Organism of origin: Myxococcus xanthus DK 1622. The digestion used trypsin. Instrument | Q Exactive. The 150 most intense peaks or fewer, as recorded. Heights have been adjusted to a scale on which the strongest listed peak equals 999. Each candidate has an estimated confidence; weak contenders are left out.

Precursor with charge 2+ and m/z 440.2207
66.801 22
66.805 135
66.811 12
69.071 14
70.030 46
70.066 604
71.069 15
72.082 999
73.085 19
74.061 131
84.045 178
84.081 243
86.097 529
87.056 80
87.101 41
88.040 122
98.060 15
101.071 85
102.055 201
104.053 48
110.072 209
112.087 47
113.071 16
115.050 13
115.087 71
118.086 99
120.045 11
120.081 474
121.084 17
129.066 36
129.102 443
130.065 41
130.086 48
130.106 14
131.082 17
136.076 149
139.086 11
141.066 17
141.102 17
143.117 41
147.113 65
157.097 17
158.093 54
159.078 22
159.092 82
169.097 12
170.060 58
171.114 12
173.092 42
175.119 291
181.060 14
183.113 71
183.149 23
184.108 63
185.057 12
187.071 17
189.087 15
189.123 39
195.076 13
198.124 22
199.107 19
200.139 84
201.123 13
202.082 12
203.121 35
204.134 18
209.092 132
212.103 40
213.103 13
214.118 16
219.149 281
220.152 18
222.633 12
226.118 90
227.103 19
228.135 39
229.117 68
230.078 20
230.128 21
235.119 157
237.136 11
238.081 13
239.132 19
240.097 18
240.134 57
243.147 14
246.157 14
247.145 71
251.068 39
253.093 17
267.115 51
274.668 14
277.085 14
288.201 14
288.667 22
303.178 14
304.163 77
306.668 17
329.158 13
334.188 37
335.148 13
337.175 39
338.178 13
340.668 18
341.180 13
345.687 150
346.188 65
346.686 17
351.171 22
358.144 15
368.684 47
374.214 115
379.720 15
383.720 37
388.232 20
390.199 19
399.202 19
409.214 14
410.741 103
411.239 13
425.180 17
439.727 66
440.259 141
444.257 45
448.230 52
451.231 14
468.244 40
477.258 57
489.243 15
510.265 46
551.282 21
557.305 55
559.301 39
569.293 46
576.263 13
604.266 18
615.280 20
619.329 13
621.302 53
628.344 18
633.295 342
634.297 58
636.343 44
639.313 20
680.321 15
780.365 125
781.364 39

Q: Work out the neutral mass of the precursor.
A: The value is 878.427 Da, the product of (m/z − 1.00728) and 2.

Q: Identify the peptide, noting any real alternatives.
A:
- VFGSDAQR [99%]

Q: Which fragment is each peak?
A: 72.082 [imm(V)], 73.085 [imm(V) 13C], 84.045 [imm(Q-NH3)], 88.040 [imm(D)], 101.071 [imm(Q)], 112.087 [imm(R-NH3)], 120.081 [imm(F)], 121.084 [imm(F) 13C], 158.093 [y1-NH3], 175.119 [y1], 219.149 [a2], 220.152 [a2 13C], 247.145 [b2], 303.178 [y2], 304.163 [b3], 374.214 [y3], 489.243 [y4], 615.280 [y6-H2O], 633.295 [y6], 634.297 [y6 13C], 780.365 [y7], 781.364 [y7 13C]

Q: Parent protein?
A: Cyclohex-1-ene-1-carbonyl-CoA dehydrogenase (BHS09_18540, A0AAE6G0M5), residues 100 to 107 (other genes whose proteins hold it: 1).

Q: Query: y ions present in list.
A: y1, y2, y3, y4, y6 and y7.